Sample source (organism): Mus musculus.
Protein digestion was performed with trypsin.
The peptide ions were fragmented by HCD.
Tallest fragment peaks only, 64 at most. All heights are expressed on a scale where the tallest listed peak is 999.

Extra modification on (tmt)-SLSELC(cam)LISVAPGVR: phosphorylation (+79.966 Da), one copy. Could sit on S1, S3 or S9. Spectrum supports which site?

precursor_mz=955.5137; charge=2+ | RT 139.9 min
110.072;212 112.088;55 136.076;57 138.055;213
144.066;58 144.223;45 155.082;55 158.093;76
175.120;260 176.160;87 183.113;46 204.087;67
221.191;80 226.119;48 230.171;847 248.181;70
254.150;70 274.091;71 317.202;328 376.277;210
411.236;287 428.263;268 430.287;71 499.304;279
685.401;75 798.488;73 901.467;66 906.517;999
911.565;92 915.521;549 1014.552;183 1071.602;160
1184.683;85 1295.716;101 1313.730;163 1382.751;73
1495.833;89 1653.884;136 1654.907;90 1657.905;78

The signal assigned to b1 at 317.202 and b2 at 430.287 is compatible with S3 and not with S1. The fragment evidence, y9 at 911.565, y10 at 1071.602 and y11 at 1184.683, agrees with S3 but not with S9. Localized to S3: (tmt)-SLS(ph)ELC(cam)LISVAPGVR.

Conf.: 0.99
Fragment assignments: immonium R-NH3 at 112.088, internal PG at 155.082, y1-NH3 at 158.093, y1 at 175.120, internal APG at 226.119, whole tag at 230.171, internal PGV at 254.150, b1 at 317.202, y4-NH3 at 411.236, y4 at 428.263, b2 at 430.287, y5 at 499.304, y7 at 685.401, y8 at 798.488, b6-H3PO4 at 901.467, p-H3PO4²⁺ at 906.517, y9 at 911.565, b7-H3PO4 at 1014.552, y10 at 1071.602, y11 at 1184.683, y12-H2O at 1295.716, y12 at 1313.730, y13-H3PO4 at 1382.751, y14-H3PO4 at 1495.833